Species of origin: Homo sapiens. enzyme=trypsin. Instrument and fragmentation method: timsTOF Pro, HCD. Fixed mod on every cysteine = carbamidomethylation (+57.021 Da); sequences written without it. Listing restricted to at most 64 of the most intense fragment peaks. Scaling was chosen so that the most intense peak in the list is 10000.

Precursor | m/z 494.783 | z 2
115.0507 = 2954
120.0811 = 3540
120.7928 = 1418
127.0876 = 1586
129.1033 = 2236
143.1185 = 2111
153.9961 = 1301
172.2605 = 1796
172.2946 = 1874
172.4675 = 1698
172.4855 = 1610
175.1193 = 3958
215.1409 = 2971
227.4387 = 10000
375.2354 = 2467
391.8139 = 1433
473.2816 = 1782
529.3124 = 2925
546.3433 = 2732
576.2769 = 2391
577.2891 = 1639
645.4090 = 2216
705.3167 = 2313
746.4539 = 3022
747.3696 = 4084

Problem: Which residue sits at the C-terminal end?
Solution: R = arginine.

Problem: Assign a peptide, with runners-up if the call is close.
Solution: GGQTVK[Carbamyl]SLR
Assignment confidence: 90%

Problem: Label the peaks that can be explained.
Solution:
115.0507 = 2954 b2+
120.0811 = 3540 unassigned
120.7928 = 1418 unassigned
127.0876 = 1586 unassigned
129.1033 = 2236 unassigned
143.1185 = 2111 unassigned
153.9961 = 1301 unassigned
172.2605 = 1796 unassigned
172.2946 = 1874 unassigned
172.4675 = 1698 unassigned
172.4855 = 1610 unassigned
175.1193 = 3958 y1+
215.1409 = 2971 unassigned
227.4387 = 10000 unassigned
375.2354 = 2467 y3+
391.8139 = 1433 unassigned
473.2816 = 1782 unassigned
529.3124 = 2925 y4-NH3+
546.3433 = 2732 y4+
576.2769 = 2391 unassigned
577.2891 = 1639 unassigned
645.4090 = 2216 y5+
705.3167 = 2313 unassigned
746.4539 = 3022 y6+
747.3696 = 4084 unassigned

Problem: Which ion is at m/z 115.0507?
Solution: Peak at m/z 115.0507, assigned b2+: the first 2 residues (GG), charge 1+.